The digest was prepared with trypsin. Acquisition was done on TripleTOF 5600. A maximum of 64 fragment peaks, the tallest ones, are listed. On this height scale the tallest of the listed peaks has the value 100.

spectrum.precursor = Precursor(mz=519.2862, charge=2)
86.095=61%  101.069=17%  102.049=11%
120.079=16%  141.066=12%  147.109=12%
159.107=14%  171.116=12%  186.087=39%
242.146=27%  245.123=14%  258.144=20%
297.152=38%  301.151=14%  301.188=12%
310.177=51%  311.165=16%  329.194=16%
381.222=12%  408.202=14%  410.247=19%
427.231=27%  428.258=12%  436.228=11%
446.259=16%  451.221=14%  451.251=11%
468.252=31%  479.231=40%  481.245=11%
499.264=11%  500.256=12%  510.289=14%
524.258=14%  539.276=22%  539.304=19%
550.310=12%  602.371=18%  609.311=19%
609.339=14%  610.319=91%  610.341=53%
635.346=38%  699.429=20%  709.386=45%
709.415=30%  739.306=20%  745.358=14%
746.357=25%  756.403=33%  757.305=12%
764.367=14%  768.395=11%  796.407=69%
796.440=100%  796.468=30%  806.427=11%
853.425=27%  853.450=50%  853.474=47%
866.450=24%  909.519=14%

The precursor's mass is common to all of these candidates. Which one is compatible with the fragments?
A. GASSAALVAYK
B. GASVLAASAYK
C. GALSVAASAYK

The answer is C. b and y ions with a match: 2 for A, 6 for B and 9 for C.

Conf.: confident
Interpreted peaks: y6 at 610.32, y8 at 796.41, Imm-L/I at 86.10, y2 at 310.18, y7 at 709.39, y6-NH3^2 at 297.15, y4 at 468.25, b3 at 242.15, y5 at 539.28, internal-SVA at 258.14, b5-H2O at 410.25, a2 at 101.07, y9-H2O^2 at 446.26, y4-NH3 at 451.22, y9 at 909.52, internal-AASA at 301.15, precursor-H2O^2 at 510.29, b5 at 428.26